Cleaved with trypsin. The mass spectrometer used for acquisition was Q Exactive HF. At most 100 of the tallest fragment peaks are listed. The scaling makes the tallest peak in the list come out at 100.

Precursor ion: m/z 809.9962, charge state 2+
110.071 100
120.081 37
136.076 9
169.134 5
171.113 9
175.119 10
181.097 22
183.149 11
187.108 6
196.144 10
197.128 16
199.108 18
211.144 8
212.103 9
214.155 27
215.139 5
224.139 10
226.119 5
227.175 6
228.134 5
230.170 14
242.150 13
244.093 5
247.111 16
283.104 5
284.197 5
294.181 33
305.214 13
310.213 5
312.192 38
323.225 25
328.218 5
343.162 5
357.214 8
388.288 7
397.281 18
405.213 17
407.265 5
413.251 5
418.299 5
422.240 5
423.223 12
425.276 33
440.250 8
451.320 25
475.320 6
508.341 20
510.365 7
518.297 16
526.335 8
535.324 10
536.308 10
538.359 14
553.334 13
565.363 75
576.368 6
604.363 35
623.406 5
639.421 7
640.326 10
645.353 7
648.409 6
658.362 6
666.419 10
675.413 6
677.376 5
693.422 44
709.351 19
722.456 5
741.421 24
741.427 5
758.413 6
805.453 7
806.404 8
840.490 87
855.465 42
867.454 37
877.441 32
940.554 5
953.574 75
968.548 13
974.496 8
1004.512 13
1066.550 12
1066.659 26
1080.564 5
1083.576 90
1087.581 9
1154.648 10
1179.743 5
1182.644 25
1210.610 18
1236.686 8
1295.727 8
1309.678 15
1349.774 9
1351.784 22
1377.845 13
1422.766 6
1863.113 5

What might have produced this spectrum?
#1 QLPTLILFQGGK[TMTpro], probability 99%

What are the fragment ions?
451.32 y1 | 508.34 y2 | 565.36 y3 | 693.42 y4 | 840.49 y5 | 953.57 y6 | 1066.66 y7 | 1179.74 y8 | 1377.85 y10 | 242.15 b2 | 440.25 b4 | 553.33 b5 | 666.42 b6 | 675.41 y4-18 | 224.14 b2-18 | 422.24 b4-18 | 423.22 b4-17 | 535.32 b5-18 | 536.31 b5-17 | 648.41 b6-18 | 214.16 a2 | 294.18 internal-LPT-18 | 312.19 internal-LPT | 425.28 internal-LPTL | 538.36 internal-PTLIL | 120.08 F immonium | 305.21 intact tag